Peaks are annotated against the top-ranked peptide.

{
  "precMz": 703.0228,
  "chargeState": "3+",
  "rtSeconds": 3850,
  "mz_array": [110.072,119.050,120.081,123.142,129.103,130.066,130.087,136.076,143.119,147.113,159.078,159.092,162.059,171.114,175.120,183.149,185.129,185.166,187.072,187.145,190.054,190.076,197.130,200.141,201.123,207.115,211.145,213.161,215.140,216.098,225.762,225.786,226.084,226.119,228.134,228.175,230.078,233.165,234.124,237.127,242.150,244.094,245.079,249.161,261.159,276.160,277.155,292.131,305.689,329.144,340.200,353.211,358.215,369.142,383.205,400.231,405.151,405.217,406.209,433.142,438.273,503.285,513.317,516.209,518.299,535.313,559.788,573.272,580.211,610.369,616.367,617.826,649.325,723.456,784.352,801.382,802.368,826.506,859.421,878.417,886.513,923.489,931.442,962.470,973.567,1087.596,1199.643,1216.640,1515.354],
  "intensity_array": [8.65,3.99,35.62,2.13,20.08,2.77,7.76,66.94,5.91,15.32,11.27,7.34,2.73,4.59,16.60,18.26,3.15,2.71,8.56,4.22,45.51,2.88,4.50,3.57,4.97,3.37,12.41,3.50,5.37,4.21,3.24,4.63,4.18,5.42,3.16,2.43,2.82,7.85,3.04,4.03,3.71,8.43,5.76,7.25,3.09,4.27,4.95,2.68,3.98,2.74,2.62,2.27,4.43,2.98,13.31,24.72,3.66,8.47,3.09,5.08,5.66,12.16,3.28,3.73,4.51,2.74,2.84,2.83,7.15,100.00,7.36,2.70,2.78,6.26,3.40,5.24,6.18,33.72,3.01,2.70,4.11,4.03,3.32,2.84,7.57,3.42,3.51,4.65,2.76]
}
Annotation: 136.076 (immonium Y), 175.120 (y(1)), 249.161 (a(2)), 277.155 (b(2)), 305.689 (y(5)(2+)), 329.144 (internal DNV), 383.205 (y(3)-17), 400.231 (y(3)), 405.217 (b(3)), 513.317 (y(4)), 518.299 (b(4)), 610.369 (y(5)), 723.456 (y(6)), 878.417 (b(7)), 886.513 (y(7))
Rank 1: IYQLMDNVDEYIPIPQR
Confidence: 99%
Mods: none
Monoisotopic mass: 2106.0456 Da
Share of listed intensity explained: 36%
Cleavages seen: 10 of 16
Neutral mass: 2106.047 Da

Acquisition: The enzyme used for digestion was trypsin. The data were collected using HCD fragmentation.